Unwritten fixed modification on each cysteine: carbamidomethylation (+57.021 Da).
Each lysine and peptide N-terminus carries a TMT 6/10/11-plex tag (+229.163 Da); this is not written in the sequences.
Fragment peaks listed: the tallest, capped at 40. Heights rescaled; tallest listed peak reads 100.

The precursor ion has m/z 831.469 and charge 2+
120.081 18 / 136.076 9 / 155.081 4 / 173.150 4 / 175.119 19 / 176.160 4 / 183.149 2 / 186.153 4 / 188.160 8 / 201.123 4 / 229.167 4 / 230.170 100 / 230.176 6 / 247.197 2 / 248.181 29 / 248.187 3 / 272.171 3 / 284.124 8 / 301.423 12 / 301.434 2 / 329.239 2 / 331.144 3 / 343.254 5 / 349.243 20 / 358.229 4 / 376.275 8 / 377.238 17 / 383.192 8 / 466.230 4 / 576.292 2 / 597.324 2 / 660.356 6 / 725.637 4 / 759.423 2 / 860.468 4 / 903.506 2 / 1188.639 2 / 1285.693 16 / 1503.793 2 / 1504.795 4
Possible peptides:
  FPGEVTLLCGIAR [99%]
Modified residues: only the fixed ones; Formula: C72[13C]4H125N18[15N]O20S; Explained intensity: 63%; Backbone bonds with an ion: 7 of 12; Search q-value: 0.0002; Protein's organism: Mus musculus; Observed mass: 1660.923 Da; Residues the ladder does not order: G3-E4, C9-A12
Peak labels: {"120.081": "F immonium", "175.119": "y1", "230.170": "whole tag", "284.124": "int(PGE)", "331.144": "int(LCG)", "349.243": "a1", "377.238": "b1", "383.192": "int(PGEV)", "576.292": "y5", "597.324": "int(PGEVTL)", "660.356": "b4", "759.423": "b5", "860.468": "b6", "903.506": "y8", "1188.639": "y11", "1285.693": "y12"}

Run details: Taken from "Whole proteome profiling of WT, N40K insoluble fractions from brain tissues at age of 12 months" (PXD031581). Sample organism: Mus musculus. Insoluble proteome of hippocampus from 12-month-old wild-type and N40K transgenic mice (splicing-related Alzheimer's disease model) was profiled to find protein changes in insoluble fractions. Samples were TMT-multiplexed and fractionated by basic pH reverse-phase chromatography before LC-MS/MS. Hippocampus extracted with RIPA; insoluble pellet in 8 M urea/2% SDS, in-gel digestion, TMT labeling, basic pH RP-HPLC into 80 fractions, 2.5 h C18 nanoLC gradient, Q Exactive HF data-dependent MS/MS. Recorded for this sample: run type: fraction series; material: hippocampus; time: 12 months of age; extract: RIPA-insoluble fraction (8 M urea, 2% SDS); tmt mix: wild type and N40K transgenic; fraction: 25. Proteins were cut into peptides with trypsin. Spectra from Q Exactive HF, fragmentation method HCD.